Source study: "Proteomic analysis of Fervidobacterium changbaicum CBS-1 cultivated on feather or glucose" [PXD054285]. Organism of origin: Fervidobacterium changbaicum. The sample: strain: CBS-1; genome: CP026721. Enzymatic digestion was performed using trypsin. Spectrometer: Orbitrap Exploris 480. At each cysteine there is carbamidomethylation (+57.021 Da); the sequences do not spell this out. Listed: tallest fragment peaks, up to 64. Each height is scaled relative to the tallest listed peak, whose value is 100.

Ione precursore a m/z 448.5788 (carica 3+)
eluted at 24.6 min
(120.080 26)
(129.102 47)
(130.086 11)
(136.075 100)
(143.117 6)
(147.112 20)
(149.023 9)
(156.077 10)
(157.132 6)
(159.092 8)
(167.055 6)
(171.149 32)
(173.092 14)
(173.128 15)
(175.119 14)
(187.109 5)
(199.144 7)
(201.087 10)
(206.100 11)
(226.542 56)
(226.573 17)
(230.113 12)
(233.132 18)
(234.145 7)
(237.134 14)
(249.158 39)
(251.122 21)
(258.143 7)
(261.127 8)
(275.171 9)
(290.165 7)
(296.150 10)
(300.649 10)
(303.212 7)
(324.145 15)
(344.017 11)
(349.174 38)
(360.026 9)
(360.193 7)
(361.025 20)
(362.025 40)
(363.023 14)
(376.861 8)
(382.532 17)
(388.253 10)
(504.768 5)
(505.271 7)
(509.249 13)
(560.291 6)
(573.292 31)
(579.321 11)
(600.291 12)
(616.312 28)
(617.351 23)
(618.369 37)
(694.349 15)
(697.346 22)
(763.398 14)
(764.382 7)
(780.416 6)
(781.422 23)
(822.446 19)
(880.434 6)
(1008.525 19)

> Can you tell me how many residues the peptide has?
Residue count: 10.

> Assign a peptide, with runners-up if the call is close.
VVHWKDFERK, probability 99%

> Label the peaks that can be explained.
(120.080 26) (immonium F)
(129.102 47) (y1-H2O)
(130.086 11) (y1-NH3)
(136.075 100) (?)
(143.117 6) (?)
(147.112 20) (y1)
(149.023 9) (?)
(156.077 10) (?)
(157.132 6) (?)
(159.092 8) (immonium W)
(167.055 6) (?)
(171.149 32) (a2)
(173.092 14) (?)
(173.128 15) (?)
(175.119 14) (?)
(187.109 5) (?)
(199.144 7) (b2)
(201.087 10) (?)
(206.100 11) (?)
(226.542 56) (?)
(226.573 17) (?)
(230.113 12) (?)
(233.132 18) (?)
(234.145 7) (?)
(237.134 14) (?)
(249.158 39) (?)
(251.122 21) (?)
(258.143 7) (?)
(261.127 8) (?)
(275.171 9) (?)
(290.165 7) (y4++)
(296.150 10) (?)
(300.649 10) (?)
(303.212 7) (y2)
(324.145 15) (?)
(344.017 11) (?)
(349.174 38) (?)
(360.026 9) (?)
(360.193 7) (?)
(361.025 20) (?)
(362.025 40) (?)
(363.023 14) (?)
(376.861 8) (?)
(382.532 17) (y8+++)
(388.253 10) (?)
(504.768 5) (y7++)
(505.271 7) (?)
(509.249 13) (?)
(560.291 6) (?)
(573.292 31) (y8++)
(579.321 11) (y4)
(600.291 12) (?)
(616.312 28) (?)
(617.351 23) (?)
(618.369 37) (?)
(694.349 15) (y5)
(697.346 22) (?)
(763.398 14) (?)
(764.382 7) (?)
(780.416 6) (?)
(781.422 23) (?)
(822.446 19) (y6)
(880.434 6) (?)
(1008.525 19) (y7)